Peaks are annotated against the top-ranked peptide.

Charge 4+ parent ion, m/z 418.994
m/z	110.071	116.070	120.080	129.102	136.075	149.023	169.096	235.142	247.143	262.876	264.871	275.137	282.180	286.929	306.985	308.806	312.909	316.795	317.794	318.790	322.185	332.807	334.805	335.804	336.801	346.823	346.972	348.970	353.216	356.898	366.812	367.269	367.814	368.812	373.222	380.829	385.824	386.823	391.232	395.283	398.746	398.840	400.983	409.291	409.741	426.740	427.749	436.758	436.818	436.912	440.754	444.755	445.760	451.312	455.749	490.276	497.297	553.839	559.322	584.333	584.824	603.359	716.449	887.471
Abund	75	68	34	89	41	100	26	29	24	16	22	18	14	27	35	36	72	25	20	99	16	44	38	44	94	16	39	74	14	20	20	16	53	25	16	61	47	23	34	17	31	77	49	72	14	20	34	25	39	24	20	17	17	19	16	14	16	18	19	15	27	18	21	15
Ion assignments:
y1 +P	116.070
b3 +KYV	391.232
b5 +PA	559.322
b8(2+) +IAH	440.754
b9(2+) +L	497.297
b10(2+) +I	553.839
y11-18(2+)	584.333
y11-17(2+)	584.824
b2-17	275.137
b3-18	373.222
imm(H)	110.071
imm(Y)	136.075
Candidates, best first:
1. KYVPAIAHLIHSLNP - 0.90
Mods: none | Formula: C79H125N21O19 | Matched intensity: 17% | Bonds covered: 6 of 14 | Protein's organism: Homo sapiens | Order not fixed by the main ion series: K1-V3, P4-A5, I6-H8, H11-N14

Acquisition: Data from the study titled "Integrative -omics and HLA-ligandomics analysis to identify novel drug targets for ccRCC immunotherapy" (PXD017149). Source organism: Homo sapiens. Conditions of this sample: material: tumor tissue; clinical group: clear cell renal cell carcinoma; extract: HLA class II peptides (Tü39 and L243 immunoprecipitation). Peptides analyzed as is, no protease digest. Instrument and fragmentation method: LTQ Orbitrap, HCD.